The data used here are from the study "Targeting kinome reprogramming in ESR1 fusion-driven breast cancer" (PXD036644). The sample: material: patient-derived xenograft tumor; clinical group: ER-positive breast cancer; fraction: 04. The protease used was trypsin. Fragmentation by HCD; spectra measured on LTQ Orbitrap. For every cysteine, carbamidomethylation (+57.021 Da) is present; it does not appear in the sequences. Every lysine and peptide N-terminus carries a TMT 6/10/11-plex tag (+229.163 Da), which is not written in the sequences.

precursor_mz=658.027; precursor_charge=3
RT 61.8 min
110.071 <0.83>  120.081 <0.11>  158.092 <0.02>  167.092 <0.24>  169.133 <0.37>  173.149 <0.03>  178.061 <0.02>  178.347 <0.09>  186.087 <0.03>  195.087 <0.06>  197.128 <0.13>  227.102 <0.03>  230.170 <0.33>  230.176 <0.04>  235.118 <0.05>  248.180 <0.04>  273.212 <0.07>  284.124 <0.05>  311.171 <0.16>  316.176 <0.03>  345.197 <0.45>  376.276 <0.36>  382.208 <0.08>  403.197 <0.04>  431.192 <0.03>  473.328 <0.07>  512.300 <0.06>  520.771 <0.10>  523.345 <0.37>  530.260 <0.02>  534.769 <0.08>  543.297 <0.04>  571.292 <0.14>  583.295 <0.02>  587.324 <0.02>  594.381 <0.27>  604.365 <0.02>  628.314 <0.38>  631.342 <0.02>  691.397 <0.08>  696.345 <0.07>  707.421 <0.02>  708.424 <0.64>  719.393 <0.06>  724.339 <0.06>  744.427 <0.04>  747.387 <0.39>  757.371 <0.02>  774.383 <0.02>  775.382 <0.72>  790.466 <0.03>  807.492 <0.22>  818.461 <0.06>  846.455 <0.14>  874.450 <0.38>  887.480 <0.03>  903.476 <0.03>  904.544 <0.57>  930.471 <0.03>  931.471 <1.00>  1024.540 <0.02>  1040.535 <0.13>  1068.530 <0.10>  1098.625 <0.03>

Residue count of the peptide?
Its length is 14 residues.

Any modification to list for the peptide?
No, none to report.

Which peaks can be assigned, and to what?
{"y1 +K": 376.28, "y2 +F": 523.35, "y3 +A": 594.38, "y4 +N": 708.42, "y5 +V": 807.49, "y6 +P": 904.54, "y8 +GH": 1098.63, "b1 +D": 345.20, "b3 +PE": 571.29, "b4 +G": 628.31, "b5 +F": 775.38, "b6 +V": 874.45, "b7 +G": 931.47, "b8 +H": 1068.53, "b8++": 534.77, "b9++ +P": 583.30, "y4-NH3": 691.40, "y5-NH3": 790.47, "b5-H2O": 757.37, "a3": 543.30, "a5": 747.39, "a6": 846.46, "a7": 903.48, "a8": 1040.54, "int. NA-CO": 158.09, "int. GH-CO": 167.09, "int. PV-CO": 169.13, "int. NA": 186.09, "int. GH": 195.09, "int. PV": 197.13, "int. PE": 227.10, "int. HP": 235.12, "int. PEG": 284.12, "int. PVN": 311.17, "int. PVNA": 382.21, "int. PEGF": 431.19, "int. PEGFV": 530.26, "imm(H)": 110.07, "imm(F)": 120.08, "tag ion": 230.17}

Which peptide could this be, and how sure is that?
DPEGFVGHPVNAFK - 99%

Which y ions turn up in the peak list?
y1, y2, y3, y4, y5, y6 and y8.